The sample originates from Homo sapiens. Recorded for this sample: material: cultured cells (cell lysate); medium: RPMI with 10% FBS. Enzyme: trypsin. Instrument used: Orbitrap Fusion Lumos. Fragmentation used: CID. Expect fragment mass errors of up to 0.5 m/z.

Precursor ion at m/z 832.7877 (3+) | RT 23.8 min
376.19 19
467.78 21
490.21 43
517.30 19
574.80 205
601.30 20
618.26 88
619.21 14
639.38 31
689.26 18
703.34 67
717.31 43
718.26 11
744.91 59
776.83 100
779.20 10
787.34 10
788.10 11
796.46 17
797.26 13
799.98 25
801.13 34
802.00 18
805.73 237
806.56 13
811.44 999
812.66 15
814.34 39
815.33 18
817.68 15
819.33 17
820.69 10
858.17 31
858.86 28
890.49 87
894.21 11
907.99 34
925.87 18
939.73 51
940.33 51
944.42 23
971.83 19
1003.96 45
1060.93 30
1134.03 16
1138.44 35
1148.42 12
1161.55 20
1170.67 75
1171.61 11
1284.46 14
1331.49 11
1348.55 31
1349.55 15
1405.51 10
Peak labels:
* 467.78 = b4^2
* 490.21 = y2
* 574.80 = b6^2
* 618.26 = y3
* 619.21 = y3 M+1
* 639.38 = b7^2
* 703.34 = b8^2
* 717.31 = y4
* 718.26 = y4 M+1
* 776.83 = b9^2
* 814.34 = y5-NH3
* 815.33 = y5-NH3 M+1
* 890.49 = b11^2
* 939.73 = b12^2
* 944.42 = y6
* 1003.96 = b13^2
* 1060.93 = b14^2
* 1348.55 = y9
* 1349.55 = y9 M+1
Candidate: (tmt)-SMK(tmt)EVDEQM(ox)LNVQNK(tmt)
Confidence: 99%
Molecular formula: C97[13C]12H185N24[15N]3O34S2
Calculated monoisotopic mass: 2495.3332 Da
Precursor error: +3.2 ppm
Bond coverage: 9 of 14
Neutral mass: 2495.341 Da
Peptide ends: one end was not made by the enzyme
Order not fixed by the main ion series: S1-E4, V5-D6, L10-N11